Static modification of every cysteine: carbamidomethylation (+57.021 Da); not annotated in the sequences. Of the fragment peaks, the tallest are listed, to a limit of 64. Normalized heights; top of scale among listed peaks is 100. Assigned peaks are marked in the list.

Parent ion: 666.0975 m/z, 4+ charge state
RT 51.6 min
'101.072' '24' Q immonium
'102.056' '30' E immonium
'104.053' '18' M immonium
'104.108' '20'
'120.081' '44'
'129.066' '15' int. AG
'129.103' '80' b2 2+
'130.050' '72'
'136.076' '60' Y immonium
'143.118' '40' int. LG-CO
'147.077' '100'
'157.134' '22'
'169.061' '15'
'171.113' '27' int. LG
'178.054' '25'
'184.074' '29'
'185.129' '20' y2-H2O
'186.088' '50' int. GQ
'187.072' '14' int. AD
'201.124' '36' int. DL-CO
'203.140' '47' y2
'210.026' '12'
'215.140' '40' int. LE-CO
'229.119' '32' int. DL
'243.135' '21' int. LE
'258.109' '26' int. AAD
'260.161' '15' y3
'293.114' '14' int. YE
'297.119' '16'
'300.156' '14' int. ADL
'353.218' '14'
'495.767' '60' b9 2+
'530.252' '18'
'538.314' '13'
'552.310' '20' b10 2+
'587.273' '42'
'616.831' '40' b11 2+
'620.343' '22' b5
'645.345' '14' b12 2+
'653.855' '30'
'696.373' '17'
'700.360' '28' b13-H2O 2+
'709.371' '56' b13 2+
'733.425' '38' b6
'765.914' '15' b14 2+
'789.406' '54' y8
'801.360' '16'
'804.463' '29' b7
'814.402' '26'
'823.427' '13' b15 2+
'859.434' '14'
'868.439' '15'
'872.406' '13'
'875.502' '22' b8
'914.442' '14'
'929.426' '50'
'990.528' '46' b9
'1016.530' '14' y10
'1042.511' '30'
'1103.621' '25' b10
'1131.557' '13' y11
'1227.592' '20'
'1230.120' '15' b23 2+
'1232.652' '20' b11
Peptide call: KKYEALAADLEGQIDNLGRMNAGLA
Posterior probability: 99%
PTMs: none
Calculated mass: 2660.3592 Da
Backbone bonds with an ion: 15 of 24
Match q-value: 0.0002
Measured neutral mass: 2660.361 Da
Order taken from the database: Y3-A5, N16-L17, G18-A22, L24-A25

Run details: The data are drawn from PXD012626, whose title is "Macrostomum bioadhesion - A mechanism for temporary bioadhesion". Taxonomy: Macrostomum lignano. Cleavage enzyme: Lys-N. Spectra were recorded on Q Exactive using HCD fragmentation.